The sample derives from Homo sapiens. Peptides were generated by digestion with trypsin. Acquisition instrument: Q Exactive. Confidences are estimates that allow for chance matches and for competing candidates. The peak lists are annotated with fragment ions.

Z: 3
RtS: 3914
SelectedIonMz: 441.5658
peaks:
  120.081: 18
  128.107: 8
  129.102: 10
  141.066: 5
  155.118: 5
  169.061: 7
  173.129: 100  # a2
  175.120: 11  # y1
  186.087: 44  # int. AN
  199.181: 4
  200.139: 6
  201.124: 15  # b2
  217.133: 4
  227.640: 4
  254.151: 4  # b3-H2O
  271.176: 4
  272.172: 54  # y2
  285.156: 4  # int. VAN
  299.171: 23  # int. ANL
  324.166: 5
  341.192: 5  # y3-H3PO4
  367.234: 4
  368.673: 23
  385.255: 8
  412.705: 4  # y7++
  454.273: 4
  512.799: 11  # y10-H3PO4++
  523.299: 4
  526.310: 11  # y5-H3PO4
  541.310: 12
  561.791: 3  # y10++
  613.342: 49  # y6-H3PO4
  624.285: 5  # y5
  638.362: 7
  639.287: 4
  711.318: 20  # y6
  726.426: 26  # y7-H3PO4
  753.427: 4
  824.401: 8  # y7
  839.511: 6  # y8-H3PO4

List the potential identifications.
TVANLLSGKS[Phospho]PR - 0.99

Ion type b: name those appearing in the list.
b2.

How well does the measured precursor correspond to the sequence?
The deviation from the calculated m/z of 441.5658 is 0.0 ppm.

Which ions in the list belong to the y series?
y1, y2, y5, y6, y7 and y10.